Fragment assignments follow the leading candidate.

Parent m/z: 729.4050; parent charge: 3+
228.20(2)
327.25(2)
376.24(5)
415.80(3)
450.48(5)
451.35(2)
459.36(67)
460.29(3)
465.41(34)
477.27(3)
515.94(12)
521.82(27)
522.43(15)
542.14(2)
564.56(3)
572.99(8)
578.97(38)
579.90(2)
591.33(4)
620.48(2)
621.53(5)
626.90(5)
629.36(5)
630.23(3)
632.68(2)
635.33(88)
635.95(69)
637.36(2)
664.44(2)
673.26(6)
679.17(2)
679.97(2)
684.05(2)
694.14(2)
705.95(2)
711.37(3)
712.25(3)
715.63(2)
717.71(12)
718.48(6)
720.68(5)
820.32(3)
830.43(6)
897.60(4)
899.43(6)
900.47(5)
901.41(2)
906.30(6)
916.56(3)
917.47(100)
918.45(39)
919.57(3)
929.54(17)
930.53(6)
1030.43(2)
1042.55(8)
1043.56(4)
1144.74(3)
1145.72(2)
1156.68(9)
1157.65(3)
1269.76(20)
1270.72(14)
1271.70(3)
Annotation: 917.47 y6; 635.33 b10²⁺; 459.36 y6²⁺ or y2-H2O; 918.45 y6 isotope; 578.97 b9²⁺; 465.41 b7²⁺; 521.82 b8²⁺; 1269.76 b10; 929.54 b7; 1270.72 b10 isotope; 515.94 y7²⁺; 1156.68 b9; 1042.55 b8; 572.99 y8²⁺; 930.53 b7 isotope; 830.43 b6; 899.43 y6-H2O; 376.24 y1; 629.36 y9²⁺; 1043.56 b8 isotope; 591.33 y3; 477.27 y2; 1144.74 y8; 1157.65 b9 isotope; 820.32 y5; 684.05 b11²⁺; 1145.72 y8 isotope
Best hit: [TMT6plex]-DGSIDLVINLPNN[Deamidated]NTK[TMT6plex]
Estimated confidence: fair
Other contenders: [TMT6plex]-DGSIDLVINLPN[Deamidated]NNTK[TMT6plex], speculative; [TMT6plex]-DGSIDLVINLPNNN[Deamidated]TK[TMT6plex], speculative
From protein: Carbamoyl-phosphate synthase [ammonia], mitochondrial (Cps1, P07756) | Species: Rattus norvegicus | Observed mass: 2185.193 Da

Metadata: Taxon: Rattus norvegicus. Experimental condition: strain: Han Wistar (RjHan:WI); time: 12 weeks on diet; diet: CDAA and CSAA animals mixed in one TMT plex. The digestion used trypsin. Mass spectrometer: Orbitrap Fusion Lumos. Fragmentation method: CID. Fragment tolerance: 0.5 m/z.